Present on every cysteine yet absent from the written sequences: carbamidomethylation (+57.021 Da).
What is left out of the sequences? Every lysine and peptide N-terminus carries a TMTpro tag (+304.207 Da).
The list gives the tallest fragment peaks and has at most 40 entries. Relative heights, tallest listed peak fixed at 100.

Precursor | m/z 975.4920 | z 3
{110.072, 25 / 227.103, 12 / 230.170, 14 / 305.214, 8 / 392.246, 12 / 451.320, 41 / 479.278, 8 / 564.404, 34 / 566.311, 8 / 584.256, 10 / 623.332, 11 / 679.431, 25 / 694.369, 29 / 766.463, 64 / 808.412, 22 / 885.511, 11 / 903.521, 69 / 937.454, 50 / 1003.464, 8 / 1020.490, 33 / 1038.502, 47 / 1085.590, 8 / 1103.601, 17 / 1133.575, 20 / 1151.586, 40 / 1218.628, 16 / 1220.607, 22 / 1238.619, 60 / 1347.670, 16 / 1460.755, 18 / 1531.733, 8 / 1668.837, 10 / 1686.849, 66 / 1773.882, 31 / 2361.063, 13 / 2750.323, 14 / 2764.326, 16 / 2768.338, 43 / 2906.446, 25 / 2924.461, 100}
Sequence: SSSGANETLSPELEN[Deamidated]EAHSDIK (99%)
Elemental formula: C110[13C]14H200N28[15N]4O48
Calculated mass: 2923.4544 Da
Matched intensity: 88%
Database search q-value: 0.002
Source protein: Synaptopodin-2 (SYNPO2, A0A9F2R280)
Location: 87-108
Observed mass: 2923.454 Da
Stretches of unproven order: P11-E12, E16-A17
Peaks accounted for: 2924.461 [precursor+]; 903.521 [y5+]; 1686.849 [y12+]; 766.463 [y4+]; 1238.619 [b10+]; 937.454 [b7+]; 1038.502 [b8+]; 451.320 [y1+]; 1151.586 [b9+]; 564.404 [y2+]; 1020.490 [b8-H2O+]; 1773.882 [y13+]; 694.369 [b5+]; 679.431 [y3+]; 110.072 [Imm-H]; 1220.607 [b10-H2O+]; 808.412 [b6+]; 1133.575 [b9-H2O+]; 1460.755 [y10+]; 1103.601 [y7+]; 1218.628 [y8+]; 1347.670 [y9+]; 2361.063 [b20+]; 227.103 [internal PE]; 392.246 [b1+]; 885.511 [y5-H2O+]; 623.332 [b4+]; 584.256 [internal PELEN[Deamidated]]; 1668.837 [y12-H2O+]; 479.278 [b2+]; 1085.590 [y7-H2O+]; 566.311 [b3+]; 305.214 [cleaved tag]

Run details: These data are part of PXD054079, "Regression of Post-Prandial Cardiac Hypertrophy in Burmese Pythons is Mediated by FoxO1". Organism of origin: Python bivittatus. Conditions of this sample: material: heart ventricle tissue; mixed: pooled feeding timepoints (TMT multiplex). The peptides result from digestion with trypsin. The measurements were made on Q Exactive HF-X. Fragment m/z values are singly charged equivalents where a charge could be assigned, and as recorded otherwise.